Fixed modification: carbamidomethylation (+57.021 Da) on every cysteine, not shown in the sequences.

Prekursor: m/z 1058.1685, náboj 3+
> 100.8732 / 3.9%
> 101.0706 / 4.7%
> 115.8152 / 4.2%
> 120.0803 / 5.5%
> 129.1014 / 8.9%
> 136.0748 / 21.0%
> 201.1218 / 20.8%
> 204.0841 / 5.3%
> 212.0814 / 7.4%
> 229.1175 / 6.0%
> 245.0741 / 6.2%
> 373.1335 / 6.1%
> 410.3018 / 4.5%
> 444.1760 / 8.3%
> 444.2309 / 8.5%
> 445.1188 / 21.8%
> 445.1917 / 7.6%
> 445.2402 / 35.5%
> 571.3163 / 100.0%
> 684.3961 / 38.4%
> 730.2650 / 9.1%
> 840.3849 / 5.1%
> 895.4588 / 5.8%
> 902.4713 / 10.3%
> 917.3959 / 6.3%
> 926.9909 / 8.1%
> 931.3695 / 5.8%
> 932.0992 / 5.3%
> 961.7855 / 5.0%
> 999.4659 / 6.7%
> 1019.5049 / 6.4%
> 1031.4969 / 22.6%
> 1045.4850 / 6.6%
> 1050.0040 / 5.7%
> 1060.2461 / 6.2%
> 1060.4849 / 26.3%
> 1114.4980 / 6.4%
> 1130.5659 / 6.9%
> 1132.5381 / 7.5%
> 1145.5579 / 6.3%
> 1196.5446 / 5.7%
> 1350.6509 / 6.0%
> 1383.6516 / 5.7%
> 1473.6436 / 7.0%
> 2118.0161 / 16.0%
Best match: EVDEQM[+15.9949]LNVQNKNSSYFVEW[+31.9898]IPNNVK
Confidence in the match: weak
Fragment assignments: Imm-Q 101.0706, Imm-F 120.0803, y1-H2O+ 129.1014, Imm-Y 136.0748, a2+ 201.1218, b2+ 229.1175, int(DE) 245.0741, int(DEQ) 373.1335, y5+ 571.3163, y6+ 684.3961, b6-H2O+ 730.2650, y7+ 902.4713, y8+ 1031.4969, y17++ 1050.0040, y9+ 1130.5659, y22++ 1350.6509

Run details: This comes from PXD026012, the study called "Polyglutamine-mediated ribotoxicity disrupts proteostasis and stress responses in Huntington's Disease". Organisms in this study: Homo sapiens and Mus musculus. Recorded for this sample: method: HCD, Orbitrap MS/MS peak list (MaxQuant). enzyme=trypsin. Fragment peaks have been charge-reduced to 1+ wherever their charge could be determined.